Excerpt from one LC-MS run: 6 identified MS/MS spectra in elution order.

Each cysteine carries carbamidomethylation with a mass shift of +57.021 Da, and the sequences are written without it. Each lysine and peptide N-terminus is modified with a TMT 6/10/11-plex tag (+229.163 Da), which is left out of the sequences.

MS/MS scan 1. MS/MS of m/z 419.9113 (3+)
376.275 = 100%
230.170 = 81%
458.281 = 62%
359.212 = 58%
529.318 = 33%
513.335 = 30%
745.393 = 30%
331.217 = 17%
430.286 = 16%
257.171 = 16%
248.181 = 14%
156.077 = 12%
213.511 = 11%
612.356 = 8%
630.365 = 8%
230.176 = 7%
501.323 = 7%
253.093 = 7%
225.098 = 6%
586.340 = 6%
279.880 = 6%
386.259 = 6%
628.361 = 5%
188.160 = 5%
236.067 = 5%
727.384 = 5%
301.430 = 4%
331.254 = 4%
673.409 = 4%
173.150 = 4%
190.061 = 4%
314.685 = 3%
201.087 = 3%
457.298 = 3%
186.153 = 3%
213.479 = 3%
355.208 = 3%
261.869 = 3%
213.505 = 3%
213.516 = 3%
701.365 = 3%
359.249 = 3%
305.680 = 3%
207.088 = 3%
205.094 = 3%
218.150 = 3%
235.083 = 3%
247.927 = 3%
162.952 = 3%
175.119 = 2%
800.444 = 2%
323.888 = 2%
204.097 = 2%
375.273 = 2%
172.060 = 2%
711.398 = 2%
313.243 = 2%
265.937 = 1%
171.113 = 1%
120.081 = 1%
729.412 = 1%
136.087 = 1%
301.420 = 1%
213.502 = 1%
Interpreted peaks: VA internal 171.113; DH-CO internal 225.098; whole tag 230.170; DH internal 253.093; y2++ 257.171; y3-H2O++ 305.680; y3++ 314.685; a1+ 331.217; b1+ 359.212; y1-NH3+ 359.249; y1+ 376.275; a2+ 430.286; b2+ 458.281; a3+ 501.323; y2+ 513.335; b3+ 529.318; b4-H2O+ 612.356; y3+ 628.361; b4+ 630.365; y4-H2O+ 711.398; b5-H2O+ 727.384; y4+ 729.412; b5+ 745.393; y5+ 800.444
Likeliest peptide: EVATDHK 0.99

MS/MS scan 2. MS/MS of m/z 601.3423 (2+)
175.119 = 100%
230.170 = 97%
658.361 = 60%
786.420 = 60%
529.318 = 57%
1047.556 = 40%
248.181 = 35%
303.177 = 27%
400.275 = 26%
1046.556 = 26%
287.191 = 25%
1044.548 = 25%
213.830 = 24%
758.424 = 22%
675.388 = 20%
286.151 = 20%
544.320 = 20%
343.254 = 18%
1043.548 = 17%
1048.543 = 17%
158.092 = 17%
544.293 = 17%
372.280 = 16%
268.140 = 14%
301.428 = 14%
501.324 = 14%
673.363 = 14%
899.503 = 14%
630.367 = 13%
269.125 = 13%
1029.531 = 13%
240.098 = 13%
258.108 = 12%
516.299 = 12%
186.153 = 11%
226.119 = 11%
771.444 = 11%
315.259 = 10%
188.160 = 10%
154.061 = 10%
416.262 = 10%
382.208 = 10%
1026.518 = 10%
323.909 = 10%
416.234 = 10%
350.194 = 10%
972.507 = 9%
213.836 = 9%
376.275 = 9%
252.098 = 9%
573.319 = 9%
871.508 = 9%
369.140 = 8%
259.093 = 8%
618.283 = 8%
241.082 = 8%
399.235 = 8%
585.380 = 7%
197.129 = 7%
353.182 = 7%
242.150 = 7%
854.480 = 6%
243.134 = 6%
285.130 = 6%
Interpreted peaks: y1-NH3+ 158.092; y1+ 175.119; whole tag 230.170; EQ-H2O internal 240.098; EE-H2O internal 241.082; QL internal 242.150; LE internal 243.134; EQ internal 258.108; EE internal 259.093; y2-NH3+ 286.151; b1+ 287.191; y2+ 303.177; a2+ 372.280; y3-NH3+ 399.235; b2+ 400.275; y3+ 416.262; a3+ 501.324; b3+ 529.318; y4+ 544.320; a4+ 630.367; b4+ 658.361; y5+ 673.363; a5+ 758.424; b5+ 786.420; a6+ 871.508; b6+ 899.503
Likeliest peptide: GLEEQLQR 0.99

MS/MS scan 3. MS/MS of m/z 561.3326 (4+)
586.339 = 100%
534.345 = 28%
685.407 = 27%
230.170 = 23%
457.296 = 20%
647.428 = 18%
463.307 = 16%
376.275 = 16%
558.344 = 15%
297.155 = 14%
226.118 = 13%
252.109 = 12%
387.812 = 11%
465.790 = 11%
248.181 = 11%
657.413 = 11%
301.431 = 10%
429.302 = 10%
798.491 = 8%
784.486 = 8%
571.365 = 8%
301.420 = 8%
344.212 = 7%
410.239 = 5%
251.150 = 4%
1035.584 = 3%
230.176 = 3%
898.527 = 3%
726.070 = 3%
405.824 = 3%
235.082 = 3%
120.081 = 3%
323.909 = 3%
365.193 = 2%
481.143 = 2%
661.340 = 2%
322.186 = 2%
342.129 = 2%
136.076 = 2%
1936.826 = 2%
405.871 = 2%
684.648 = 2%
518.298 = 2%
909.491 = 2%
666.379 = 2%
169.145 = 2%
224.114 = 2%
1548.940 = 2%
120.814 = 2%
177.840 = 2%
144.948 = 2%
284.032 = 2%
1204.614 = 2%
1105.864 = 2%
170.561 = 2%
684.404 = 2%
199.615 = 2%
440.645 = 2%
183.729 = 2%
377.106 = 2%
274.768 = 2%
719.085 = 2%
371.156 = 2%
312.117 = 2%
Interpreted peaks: HN-CO internal 224.114; PQ internal 226.118; whole tag 230.170; LH internal 251.150; HN internal 252.109; PQA internal 297.155; ALH internal 322.186; b2+ 344.212; LHN internal 365.193; y1+ 376.275; LPQA internal 410.239; a3+ 429.302; b3+ 457.296; y2+ 463.307; y7++ 518.298; y3+ 534.345; a4+ 558.344; b4+ 586.339; y4+ 647.428; a5+ 657.413; PQALHN internal 661.340; b5+ 685.407; y5+ 784.486; b6+ 798.491; y6+ 898.527; y7+ 1035.584
Likeliest peptide: GGLEVLPQALHNHLASK 0.99

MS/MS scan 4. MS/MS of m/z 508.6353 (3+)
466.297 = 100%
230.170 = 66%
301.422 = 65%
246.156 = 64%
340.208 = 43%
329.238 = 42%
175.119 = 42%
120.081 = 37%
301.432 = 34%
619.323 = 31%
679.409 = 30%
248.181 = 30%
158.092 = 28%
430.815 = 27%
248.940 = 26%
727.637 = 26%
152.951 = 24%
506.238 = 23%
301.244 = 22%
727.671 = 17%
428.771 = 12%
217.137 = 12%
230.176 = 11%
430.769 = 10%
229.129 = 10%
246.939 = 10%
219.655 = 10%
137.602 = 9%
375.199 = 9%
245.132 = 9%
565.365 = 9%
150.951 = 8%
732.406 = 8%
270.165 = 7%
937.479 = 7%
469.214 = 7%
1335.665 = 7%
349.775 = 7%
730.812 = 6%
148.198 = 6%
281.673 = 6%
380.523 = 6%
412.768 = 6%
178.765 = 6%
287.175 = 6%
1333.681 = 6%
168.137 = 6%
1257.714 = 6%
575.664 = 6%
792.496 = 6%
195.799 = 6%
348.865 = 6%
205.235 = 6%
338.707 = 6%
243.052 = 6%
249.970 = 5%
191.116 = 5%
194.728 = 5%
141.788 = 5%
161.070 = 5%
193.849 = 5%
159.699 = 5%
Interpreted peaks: y1-NH3+ 158.092; y1+ 175.119; LM-CO internal 217.137; y2-NH3+ 229.129; whole tag 230.170; LM internal 245.132; y2+ 246.156; a1+ 301.244; b1+ 329.238; b4++ 340.208; y3+ 375.199; b2+ 466.297; y4+ 506.238; b3+ 565.365; y5+ 619.323; b4+ 679.409; y6+ 732.406; b5+ 792.496
Likeliest peptide: VHVNLLLMEAR 0.99

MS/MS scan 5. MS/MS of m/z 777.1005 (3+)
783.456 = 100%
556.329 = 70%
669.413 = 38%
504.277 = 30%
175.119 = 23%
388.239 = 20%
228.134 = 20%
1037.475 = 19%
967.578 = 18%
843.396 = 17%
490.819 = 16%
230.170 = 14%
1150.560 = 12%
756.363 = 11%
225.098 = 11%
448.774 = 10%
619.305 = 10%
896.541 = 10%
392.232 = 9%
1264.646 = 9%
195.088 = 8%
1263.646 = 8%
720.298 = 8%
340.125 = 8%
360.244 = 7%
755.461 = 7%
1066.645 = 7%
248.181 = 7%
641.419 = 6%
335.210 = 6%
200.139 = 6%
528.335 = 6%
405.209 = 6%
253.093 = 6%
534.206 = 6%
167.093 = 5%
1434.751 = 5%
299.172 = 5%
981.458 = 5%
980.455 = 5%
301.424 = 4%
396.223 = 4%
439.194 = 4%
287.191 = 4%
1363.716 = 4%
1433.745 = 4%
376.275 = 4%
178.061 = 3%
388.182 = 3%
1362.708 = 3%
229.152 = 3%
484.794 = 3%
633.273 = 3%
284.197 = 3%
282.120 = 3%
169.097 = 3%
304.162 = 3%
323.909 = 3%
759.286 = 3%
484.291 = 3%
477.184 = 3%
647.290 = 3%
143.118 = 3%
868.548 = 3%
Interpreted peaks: GH-CO internal 167.093; PA internal 169.097; y1+ 175.119; GH internal 195.088; LN-CO internal 200.139; HS internal 225.098; LN internal 228.134; whole tag 230.170; HD internal 253.093; GHS internal 282.120; IAV internal 284.197; b1+ 287.191; ALN internal 299.172; y2+ 304.162; SHD internal 340.125; a2+ 360.244; y3-NH3+ 388.182; b2+ 388.239; PALN internal 396.223; y3+ 405.209; SHDV internal 439.194; HSHD internal 477.184; y4+ 504.277; a4+ 528.335; b4+ 556.329; y5+ 619.305; a5+ 641.419; b5+ 669.413; a6+ 755.461; y6+ 756.363; b6+ 783.456; y7+ 843.396; a7+ 868.548; b7+ 896.541; b8+ 967.578; y8+ 980.455; y8+ isotope 981.458; y9+ 1037.475; b9+ 1066.645; y10+ 1150.560; y11+ 1263.646; y11+ isotope 1264.646; y12+ 1362.708; y12+ isotope 1363.716; y13+ 1433.745; y13+ isotope 1434.751
Likeliest peptide: GTPALNIAVLLGHSHDVTER 0.99

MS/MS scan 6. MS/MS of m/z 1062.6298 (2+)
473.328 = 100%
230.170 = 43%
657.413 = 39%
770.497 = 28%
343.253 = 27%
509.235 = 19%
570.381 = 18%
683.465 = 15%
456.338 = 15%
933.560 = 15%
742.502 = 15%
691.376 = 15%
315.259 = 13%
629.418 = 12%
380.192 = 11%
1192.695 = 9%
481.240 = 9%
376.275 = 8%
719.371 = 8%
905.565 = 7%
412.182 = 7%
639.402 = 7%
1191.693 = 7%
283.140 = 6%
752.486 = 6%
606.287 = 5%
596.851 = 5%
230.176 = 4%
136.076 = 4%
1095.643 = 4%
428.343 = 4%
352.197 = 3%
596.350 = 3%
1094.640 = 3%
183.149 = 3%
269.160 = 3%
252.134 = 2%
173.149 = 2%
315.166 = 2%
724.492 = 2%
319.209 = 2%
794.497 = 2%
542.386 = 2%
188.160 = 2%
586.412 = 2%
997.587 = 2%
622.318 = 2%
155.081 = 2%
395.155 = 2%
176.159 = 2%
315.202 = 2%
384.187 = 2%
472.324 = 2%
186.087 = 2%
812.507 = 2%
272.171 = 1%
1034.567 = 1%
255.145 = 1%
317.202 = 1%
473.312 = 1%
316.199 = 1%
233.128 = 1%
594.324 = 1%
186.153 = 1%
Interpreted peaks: Y immonium 136.076; PG internal 155.081; GQ internal 186.087; whole tag 230.170; PPG internal 252.134; PGQ internal 283.140; INS internal 315.166; a1+ 315.259; b1+ 343.253; y1+ 376.275; PPGQ internal 380.192; PGQE internal 412.182; a2+ 428.343; b2+ 456.338; y2+ 473.328; PPGQE internal 509.235; a3+ 542.386; b3+ 570.381; y3+ 586.412; y9++ 596.350; y9++ isotope 596.851; PPGQEP internal 606.287; PGQEPI internal 622.318; a4+ 629.418; b4-H2O+ 639.402; b4+ 657.413; y4+ 683.465; a5+ 742.502; b5-H2O+ 752.486; b5+ 770.497; y5-H2O+ 794.497; y5+ 812.507; a6+ 905.565; b6+ 933.560; y7+ 997.587; y8+ 1094.640; y8+ isotope 1095.643; y9+ 1191.693; y9+ isotope 1192.695
Likeliest peptide: LINSLYPPGQEPIPK 0.99

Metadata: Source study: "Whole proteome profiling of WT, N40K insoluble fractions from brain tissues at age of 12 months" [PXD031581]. Species: Mus musculus. Insoluble proteome of hippocampus from 12-month-old wild-type and N40K transgenic mice (splicing-related Alzheimer's disease model) was profiled to find protein changes in insoluble fractions. Samples were TMT-multiplexed and fractionated by basic pH reverse-phase chromatography before LC-MS/MS. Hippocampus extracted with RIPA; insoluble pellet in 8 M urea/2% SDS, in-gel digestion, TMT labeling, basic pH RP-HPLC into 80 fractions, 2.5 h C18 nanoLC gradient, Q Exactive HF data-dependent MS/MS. Conditions of this sample: run type: fraction series; material: hippocampus; time: 12 months of age; extract: RIPA-insoluble fraction (8 M urea, 2% SDS); tmt mix: wild type and N40K transgenic; fraction: 28. Cleaved with trypsin. Instrument: Q Exactive HF (fragmentation by HCD).